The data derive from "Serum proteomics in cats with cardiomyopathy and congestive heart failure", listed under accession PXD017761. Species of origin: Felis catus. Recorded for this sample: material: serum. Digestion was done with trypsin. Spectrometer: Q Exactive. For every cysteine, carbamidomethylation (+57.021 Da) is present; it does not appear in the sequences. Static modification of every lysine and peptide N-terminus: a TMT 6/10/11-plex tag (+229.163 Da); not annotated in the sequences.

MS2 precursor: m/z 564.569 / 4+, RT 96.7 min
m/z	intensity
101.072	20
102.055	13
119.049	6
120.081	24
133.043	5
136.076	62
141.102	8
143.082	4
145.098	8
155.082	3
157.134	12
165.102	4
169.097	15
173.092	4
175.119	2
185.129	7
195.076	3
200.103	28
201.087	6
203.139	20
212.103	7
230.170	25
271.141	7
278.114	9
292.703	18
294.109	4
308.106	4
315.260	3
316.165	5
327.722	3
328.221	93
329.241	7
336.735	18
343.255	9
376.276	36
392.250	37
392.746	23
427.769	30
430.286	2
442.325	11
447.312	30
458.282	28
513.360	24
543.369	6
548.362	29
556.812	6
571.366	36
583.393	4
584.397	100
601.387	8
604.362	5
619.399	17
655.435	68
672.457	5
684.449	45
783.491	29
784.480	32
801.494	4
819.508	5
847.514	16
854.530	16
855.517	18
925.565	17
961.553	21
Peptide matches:
1) VELLYNPAFCSLATAK [very high]
Mods: only the fixed ones
Molecular formula: C98[13C]8H169N21[15N]2O28S
Calculated mass: 2254.2437 Da
Bonds covered: 11 of 15
Peak assignments:
Imm-E: 102.055
Imm-F: 120.081
Imm-C(cam): 133.043
Imm-Y: 136.076
whole tag: 230.170
internal PAF: 316.165
b1+: 329.241
y1+: 376.276
a2+: 430.286
y2+: 447.312
b2+: 458.282
a3+: 543.369
y3+: 548.362
b3+: 571.366
y4-H2O+: 601.387
y4+: 619.399
b4+: 684.449
y6+: 819.508
b5+: 847.514
b6+: 961.553